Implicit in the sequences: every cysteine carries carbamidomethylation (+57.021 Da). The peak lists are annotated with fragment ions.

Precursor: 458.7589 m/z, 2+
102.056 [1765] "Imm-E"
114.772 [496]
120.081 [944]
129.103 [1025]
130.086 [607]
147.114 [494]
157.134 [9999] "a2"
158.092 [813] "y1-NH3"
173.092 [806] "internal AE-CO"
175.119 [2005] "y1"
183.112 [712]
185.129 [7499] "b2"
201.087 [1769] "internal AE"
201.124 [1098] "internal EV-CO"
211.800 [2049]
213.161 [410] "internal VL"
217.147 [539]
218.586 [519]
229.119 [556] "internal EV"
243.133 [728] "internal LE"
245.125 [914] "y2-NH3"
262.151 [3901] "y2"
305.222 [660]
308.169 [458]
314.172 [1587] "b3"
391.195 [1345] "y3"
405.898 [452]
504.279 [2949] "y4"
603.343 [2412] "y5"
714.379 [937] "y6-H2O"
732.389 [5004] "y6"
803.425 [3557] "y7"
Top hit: LAEVLESR [firm, 99%]
Elemental formula: C39H69N11O14
Monoisotopic mass: 915.5025 Da
Share of listed intensity explained: 85%
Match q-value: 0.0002
Protein's organism: Cupriavidus necator

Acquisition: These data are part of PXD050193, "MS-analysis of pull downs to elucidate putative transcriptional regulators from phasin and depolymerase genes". The sample comes from Cupriavidus necator H16. The sample: strain: Re2058/pCB113 (derived from H16); material: promoter pull-down eluate from crude protein extract; medium: mineral salts medium with canola oil and urea; treatment: promoter DNA pull-down. Proteins were subjected to digestion with trypsin. The instrument used was Q Exactive HF. The software merged each recognised isotope cluster into one peak at charge 1.